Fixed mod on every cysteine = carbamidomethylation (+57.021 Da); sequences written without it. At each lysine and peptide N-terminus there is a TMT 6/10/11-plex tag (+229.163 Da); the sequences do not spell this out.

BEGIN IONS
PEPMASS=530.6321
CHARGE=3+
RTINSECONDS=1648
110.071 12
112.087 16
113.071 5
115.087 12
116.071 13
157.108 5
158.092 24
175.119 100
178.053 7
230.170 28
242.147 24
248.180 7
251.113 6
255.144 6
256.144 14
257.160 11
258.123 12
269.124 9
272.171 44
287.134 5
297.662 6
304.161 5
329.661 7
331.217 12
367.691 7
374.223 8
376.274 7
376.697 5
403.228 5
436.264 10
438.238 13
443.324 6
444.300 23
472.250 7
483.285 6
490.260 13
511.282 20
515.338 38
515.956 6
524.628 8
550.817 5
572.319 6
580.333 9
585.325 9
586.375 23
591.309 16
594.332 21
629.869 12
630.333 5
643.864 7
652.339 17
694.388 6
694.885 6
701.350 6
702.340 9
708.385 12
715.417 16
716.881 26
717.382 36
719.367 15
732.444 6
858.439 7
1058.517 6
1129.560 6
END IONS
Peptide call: TLAAERQTSVER
Estimated probability: 99%
Alternative assignments: nothing close
Mods: only the fixed ones
Chemical formula: C63[13C]4H117N20[15N]O23
Calculated mass: 1588.8736 Da
Explained intensity: 55%
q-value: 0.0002
Precursor neutral mass: 1588.874 Da
Order taken from the database: none
Assignments: 175.12 -> y1; 304.16 -> y2; 403.23 -> y3; 490.26 -> y4; 591.31 -> y5; 719.37 -> y6; 438.24 -> y7^2; 630.33 -> y11^2; 331.22 -> b1; 444.30 -> b2; 515.34 -> b3; 586.38 -> b4; 715.42 -> b5; 436.26 -> b6^2; 550.82 -> b8^2; 594.33 -> b9^2; 643.86 -> b10^2; 708.39 -> b11^2; 157.11 -> y1-H2O; 158.09 -> y1-NH3; 287.13 -> y2-NH3; 472.25 -> y4-H2O; 701.35 -> y6-H2O; 702.34 -> y6-NH3; 858.44 -> y7-NH3; 1058.52 -> y9-NH3; 1129.56 -> y10-NH3; 585.33 -> b9-H2O^2; 524.63 -> prec-H2O^3; 112.09 -> Imm-R-NH3; 230.17 -> intact tag

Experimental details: The digest was prepared with trypsin.